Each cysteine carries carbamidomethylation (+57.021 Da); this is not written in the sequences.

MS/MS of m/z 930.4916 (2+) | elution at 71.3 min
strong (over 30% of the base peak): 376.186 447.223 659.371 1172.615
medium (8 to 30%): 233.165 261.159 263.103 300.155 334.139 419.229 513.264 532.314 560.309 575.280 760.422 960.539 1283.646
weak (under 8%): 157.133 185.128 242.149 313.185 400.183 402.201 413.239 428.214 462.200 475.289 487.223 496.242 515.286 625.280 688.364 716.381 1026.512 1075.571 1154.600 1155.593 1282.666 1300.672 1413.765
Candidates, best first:
1. IFDAIQPDTVTPSSQIK - 99%
PTMs: none; Theoretical neutral mass: 1858.9676 Da; Precursor error: +0.5 ppm; Matched intensity: 92%
Identified fragments:
| m/z | ion |
|---|---|
| 157.133 | AI-CO internal |
| 185.128 | AI internal |
| 233.165 | a2 |
| 242.149 | IQ internal |
| 261.159 | b2 |
| 263.103 | FD internal |
| 300.155 | DAI internal |
| 313.185 | AIQ internal |
| 334.139 | FDA internal |
| 376.186 | b3 |
| 400.183 | PSSQ internal |
| 419.229 | a4 |
| 428.214 | DAIQ internal |
| 447.223 | b4 |
| 475.289 | y4 |
| 513.264 | PSSQI internal |
| 532.314 | a5 |
| 560.309 | b5 |
| 659.371 | y6 |
| 688.364 | b6 |
| 760.422 | y7 |
| 960.539 | y9 |
| 1075.571 | y10 |
| 1154.600 | y11-H2O |
| 1155.593 | y11-NH3 |
| 1172.615 | y11 |
| 1282.666 | y12-H2O |
| 1283.646 | y12-NH3 |
| 1300.672 | y12 |
| 1413.765 | y13 |

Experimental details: Conditions of this sample: organism: Helicobacter pylori. Proteolytic enzyme: trypsin.